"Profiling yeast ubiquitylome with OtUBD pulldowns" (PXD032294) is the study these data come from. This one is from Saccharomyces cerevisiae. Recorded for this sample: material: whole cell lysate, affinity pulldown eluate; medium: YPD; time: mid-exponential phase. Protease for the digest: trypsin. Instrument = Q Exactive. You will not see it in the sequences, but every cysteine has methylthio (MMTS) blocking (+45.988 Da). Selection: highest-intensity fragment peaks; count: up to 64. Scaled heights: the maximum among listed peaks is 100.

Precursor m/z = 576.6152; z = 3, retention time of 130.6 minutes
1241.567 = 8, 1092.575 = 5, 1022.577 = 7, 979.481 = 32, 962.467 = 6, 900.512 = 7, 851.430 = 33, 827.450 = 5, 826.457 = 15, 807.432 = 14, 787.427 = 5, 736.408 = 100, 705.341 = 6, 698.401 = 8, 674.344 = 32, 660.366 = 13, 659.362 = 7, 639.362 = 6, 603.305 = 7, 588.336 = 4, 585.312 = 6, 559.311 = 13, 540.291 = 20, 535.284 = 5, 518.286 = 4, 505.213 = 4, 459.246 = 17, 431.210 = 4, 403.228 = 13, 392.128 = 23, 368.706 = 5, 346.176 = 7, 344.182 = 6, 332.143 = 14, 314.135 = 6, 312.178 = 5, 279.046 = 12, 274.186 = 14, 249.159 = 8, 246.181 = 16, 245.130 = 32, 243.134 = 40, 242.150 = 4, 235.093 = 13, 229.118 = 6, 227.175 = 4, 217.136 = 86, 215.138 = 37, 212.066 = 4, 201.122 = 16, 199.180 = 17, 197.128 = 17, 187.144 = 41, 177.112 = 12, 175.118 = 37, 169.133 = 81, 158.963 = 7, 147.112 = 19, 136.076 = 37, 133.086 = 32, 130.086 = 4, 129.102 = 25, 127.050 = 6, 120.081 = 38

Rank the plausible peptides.
IMLECLQDPVHEVR (near certain)

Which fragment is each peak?
m/z 175.12: y1
m/z 217.14: a2
m/z 245.13: b2
m/z 274.19: y2
m/z 368.71: y6++
m/z 392.13: int. LEC
m/z 403.23: y3
m/z 505.21: int. LECL
m/z 540.29: y4
m/z 639.36: y5
m/z 736.41: y6
m/z 851.43: y7
m/z 962.47: y8-NH3
m/z 979.48: y8
m/z 1092.58: y9
m/z 1241.57: y10

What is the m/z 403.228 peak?
At m/z 403.228: y3, corresponding to the last 3 residues (EVR), charge 1+.

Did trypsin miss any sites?
No, none.

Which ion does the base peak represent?
Ion y6 is the peak at m/z 736.408: the last 6 residues (PVHEVR), charge 1+.